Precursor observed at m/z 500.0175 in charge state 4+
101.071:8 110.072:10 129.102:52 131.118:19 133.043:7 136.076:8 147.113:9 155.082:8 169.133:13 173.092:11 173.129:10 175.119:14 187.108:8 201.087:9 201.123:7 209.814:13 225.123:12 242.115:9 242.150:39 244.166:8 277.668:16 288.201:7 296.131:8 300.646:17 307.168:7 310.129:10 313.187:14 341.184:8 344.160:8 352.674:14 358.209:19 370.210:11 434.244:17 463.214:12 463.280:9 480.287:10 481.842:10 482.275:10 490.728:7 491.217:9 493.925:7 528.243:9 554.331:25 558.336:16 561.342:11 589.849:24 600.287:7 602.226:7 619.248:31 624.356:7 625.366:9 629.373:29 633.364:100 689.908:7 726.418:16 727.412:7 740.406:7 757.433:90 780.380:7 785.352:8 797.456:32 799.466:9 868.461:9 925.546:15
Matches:
1) SKENC(+57.02)ISGPVKATAPVGGPK - 0.99
PTMs: carbamidomethylation on C5; Calculated mass: 1996.0412 Da; Mass error: -0.1 ppm; Protein match: Aurora kinase A (AURKA, O14965); Neutral mass: 1996.041 Da; Residues whose order the peaks leave open: S1-E3, N4-C5, P9-V10, P15-V16
Annotated peaks: 129.102 is y1-H2O, 133.043 is Imm-C(cam), 147.113 is y1, 155.082 is internal-GP, 173.092 is b3++, 173.129 is internal-IS-CO, 201.123 is internal-IS, 242.115 is internal-SGP, 244.166 is y2, 277.668 is y6++, 310.129 is b5++, 313.187 is y7++, 341.184 is y4-NH3, 358.209 is y4, 463.280 is y10++, 528.243 is b10-NH3++, 554.331 is y6, 561.342 is y12++, 589.849 is y13++, 602.226 is b5-NH3, 619.248 is b5, 624.356 is y14-H2O++, 625.366 is y7, 633.364 is y14++, 689.908 is y15++, 726.418 is y8, 797.456 is y9, 925.546 is y10

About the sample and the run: Sample origin: Homo sapiens. Sample details: material: cultured breast cancer cells. Cleaved with trypsin. MS2 fragmentation method: HCD.